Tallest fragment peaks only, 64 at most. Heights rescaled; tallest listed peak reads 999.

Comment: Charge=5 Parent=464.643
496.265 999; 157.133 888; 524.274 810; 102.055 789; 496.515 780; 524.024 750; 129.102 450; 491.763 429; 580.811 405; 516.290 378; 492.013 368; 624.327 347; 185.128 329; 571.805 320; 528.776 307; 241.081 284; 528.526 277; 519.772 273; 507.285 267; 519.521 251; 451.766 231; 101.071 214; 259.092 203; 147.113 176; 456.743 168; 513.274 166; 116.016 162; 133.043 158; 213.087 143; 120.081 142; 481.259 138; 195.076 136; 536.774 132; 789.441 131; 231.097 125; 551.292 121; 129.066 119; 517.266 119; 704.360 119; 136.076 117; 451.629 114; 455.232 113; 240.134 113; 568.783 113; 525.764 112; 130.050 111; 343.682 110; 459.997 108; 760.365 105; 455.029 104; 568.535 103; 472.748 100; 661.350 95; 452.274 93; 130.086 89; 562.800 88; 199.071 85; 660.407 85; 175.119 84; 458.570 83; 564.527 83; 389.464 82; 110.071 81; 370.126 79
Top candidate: ALQKIM(ox)ENQSEELEEKQKK 0.99
Modified residues: oxidation on M6
Molecular formula: C97H167N27O36S
Theoretical neutral mass: 2318.1788 Da
Intensity explained: 35%
Bonds covered: 9 of 18
Measured neutral mass: 2318.179 Da
Matched peaks: 101.071 = imm. Q, 102.055 = imm. E, 129.102 = y1-H2O, 130.086 = y1-NH3, 147.113 = y1, 157.133 = a2, 185.128 = b2, 451.766 = y7++, 472.748 = b8++, 507.285 = y8-H2O++, 516.290 = y8++, 536.774 = b9++, 571.805 = y9-H2O++, 580.811 = y9++, 624.327 = y10++, 660.407 = y5, 789.441 = y6

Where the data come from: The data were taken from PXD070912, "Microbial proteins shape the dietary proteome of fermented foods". Protease used: trypsin. Fragmentation by HCD; spectra measured on Orbitrap Exploris 480.